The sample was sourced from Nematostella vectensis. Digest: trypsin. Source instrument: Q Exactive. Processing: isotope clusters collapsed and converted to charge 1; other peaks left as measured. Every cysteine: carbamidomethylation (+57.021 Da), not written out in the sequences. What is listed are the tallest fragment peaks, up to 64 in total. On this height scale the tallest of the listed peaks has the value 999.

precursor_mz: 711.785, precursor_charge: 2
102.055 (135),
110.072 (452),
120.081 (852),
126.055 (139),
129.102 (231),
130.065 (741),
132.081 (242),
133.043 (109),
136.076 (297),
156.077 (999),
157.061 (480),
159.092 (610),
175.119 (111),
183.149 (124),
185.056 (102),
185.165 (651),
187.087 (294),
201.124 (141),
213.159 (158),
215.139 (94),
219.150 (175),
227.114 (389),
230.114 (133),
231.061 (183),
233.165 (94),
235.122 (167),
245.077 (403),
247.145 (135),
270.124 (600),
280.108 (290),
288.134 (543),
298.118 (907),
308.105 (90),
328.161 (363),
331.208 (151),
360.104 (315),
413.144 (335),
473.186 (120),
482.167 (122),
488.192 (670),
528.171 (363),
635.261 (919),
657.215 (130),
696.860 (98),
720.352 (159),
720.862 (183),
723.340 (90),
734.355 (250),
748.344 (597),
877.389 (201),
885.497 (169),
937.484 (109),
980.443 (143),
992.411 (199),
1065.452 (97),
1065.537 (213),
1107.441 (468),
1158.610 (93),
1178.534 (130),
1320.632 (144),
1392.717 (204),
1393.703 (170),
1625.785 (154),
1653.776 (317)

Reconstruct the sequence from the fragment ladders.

The precursor sits at m/z 711.785 with charge 2+, so the neutral mass is 1421.555 Da.

y ions read from the C-terminal end; the starting point is water plus a proton (19.018):
y1 156.077: +137.059 = H
y2 227.114: +71.037 = A
y3 328.161: +101.047 = T
y4 488.192: +160.031 = C(+57.02)
y5 635.261: +147.069 = F
y6 748.344: +113.083 = L/I
y7 877.389: +129.045 = E
y8 992.411: +115.022 = D
y9 1107.441: +115.030 = D
Taking the last y ion from MH+ leaves 315.12 = tentatively E + W, order unknown

Reading, N- to C-terminus: <gap 315.12>DDELFCTAH (unresolved stretches are given as masses). Each L may be isoleucine.

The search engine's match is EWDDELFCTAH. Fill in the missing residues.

315.12: EW, 315.122 by calculation
Total: 1421.556 Da calculated, 1421.555 Da from the precursor.

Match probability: 99%
Explained peaks: 156.077 y1 | 635.261 y5 | 298.118 b2-H2O | 120.081 imm. F | 488.192 y4 | 159.092 imm. W | 748.344 y6 | 288.134 a2 | 1107.441 y9 | 110.072 imm. H | 245.077 internal DE | 227.114 y2 | 328.161 y3 | 528.171 b4-H2O | 413.144 b3-H2O | 360.104 internal DDE | 877.389 y7 | 992.411 y8 | 231.061 internal DD | 102.055 a1 | 657.215 b5-H2O | 473.186 internal DDEL | 133.043 imm. C(cam) | 308.105 internal FC